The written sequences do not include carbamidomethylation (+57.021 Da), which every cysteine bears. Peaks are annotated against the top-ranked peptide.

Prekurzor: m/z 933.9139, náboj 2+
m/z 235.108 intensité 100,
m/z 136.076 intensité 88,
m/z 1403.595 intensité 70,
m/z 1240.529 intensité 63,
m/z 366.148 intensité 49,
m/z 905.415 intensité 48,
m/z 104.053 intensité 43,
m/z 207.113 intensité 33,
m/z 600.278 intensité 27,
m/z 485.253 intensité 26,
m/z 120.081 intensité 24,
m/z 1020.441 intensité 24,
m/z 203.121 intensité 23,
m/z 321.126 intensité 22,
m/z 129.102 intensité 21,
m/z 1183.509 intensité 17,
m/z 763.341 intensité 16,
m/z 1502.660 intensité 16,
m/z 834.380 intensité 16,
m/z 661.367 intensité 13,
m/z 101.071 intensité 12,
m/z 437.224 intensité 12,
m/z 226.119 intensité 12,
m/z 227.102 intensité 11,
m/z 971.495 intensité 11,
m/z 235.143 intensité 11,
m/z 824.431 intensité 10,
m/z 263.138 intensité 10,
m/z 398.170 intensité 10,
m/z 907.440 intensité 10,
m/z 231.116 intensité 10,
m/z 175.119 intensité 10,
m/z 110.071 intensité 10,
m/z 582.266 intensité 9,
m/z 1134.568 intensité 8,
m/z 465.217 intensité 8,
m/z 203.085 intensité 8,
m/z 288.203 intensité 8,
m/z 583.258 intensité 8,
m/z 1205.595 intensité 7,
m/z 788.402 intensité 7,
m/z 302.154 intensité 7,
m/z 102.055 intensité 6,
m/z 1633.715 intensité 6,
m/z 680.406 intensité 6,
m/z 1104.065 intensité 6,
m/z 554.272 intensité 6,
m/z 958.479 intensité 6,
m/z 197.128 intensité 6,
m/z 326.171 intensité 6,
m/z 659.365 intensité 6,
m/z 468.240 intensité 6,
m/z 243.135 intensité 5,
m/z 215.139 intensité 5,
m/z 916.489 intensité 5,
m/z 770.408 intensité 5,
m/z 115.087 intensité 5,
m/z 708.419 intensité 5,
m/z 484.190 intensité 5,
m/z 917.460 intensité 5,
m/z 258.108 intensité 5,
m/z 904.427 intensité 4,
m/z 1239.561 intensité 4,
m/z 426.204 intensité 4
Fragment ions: 485.253 y3, 600.278 y4, 763.341 y5, 834.380 y6, 905.415 y7, 235.108 b2, 366.148 b3, 465.217 b4, 582.266 y4-H2O, 207.113 a2, 437.224 a4, 203.085 int. AM, 203.121 int. MV-CO, 231.116 int. MV, 235.143 int. VY-CO, 263.138 int. VY, 302.154 int. AMV, 104.053 immonium M, 120.081 immonium F, 136.076 immonium Y
Peptide call: YAMVYGYNAAYDRYF (secure, 99%)
PTMs: none
Molecular formula: C89H115N19O24S
Precursor mass error: +2.6 ppm
Backbone bonds with an ion: 8 of 14
Neutral mass: 1865.813 Da
Termini: one end was not made by the enzyme

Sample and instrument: Digestion was done with trypsin. The mass spectrometer used for acquisition was Orbitrap Exploris 480.